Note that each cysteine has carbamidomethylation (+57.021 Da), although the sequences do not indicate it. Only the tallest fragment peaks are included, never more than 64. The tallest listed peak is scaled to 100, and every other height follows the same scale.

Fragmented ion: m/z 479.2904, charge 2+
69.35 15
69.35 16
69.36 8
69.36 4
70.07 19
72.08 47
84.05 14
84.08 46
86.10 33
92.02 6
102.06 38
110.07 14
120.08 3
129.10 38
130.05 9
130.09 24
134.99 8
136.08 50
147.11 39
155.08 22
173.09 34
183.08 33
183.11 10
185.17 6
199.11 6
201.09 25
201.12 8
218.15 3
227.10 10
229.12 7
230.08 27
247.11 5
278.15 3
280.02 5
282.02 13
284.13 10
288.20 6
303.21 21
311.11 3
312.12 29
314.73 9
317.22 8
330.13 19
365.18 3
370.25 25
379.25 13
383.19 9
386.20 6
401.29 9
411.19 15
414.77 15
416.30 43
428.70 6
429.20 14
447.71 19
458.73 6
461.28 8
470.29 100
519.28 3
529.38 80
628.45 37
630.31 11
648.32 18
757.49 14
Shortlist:
1. EAEVIIRK - very strong, 99%
PTMs: none
Formula: C42H76N12O13
Calculated mass: 956.5655 Da
Precursor error: +0.8 ppm
Bond coverage: 7 of 7
Labelled peaks: 72.08 is imm(V), 84.05 is imm(E-H2O), 84.08 is imm(K-NH3), 86.10 is imm(L/I), 102.06 is a1, 129.10 is y1-H2O, 130.09 is y1-NH3, 147.11 is y1, 173.09 is a2, 183.08 is b2-H2O, 201.09 is b2, 201.12 is internal-EV-CO, 229.12 is internal-EV, 303.21 is y2, 312.12 is b3-H2O, 314.73 is y5^2, 330.13 is b3, 370.25 is y6-H2O^2, 379.25 is y6^2, 411.19 is b4-H2O, 414.77 is y7^2, 416.30 is y3, 429.20 is b4, 470.29 is parent-H2O^2, 529.38 is y4, 628.45 is y5, 757.49 is y6

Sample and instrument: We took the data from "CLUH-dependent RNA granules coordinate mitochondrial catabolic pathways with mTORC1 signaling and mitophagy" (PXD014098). This one is from Mus musculus. The sample: material: primary hepatocytes; genotype: liver-specific Cluh knockout. The protease used was trypsin. Fragment spectra were generated by HCD and measured on Q Exactive.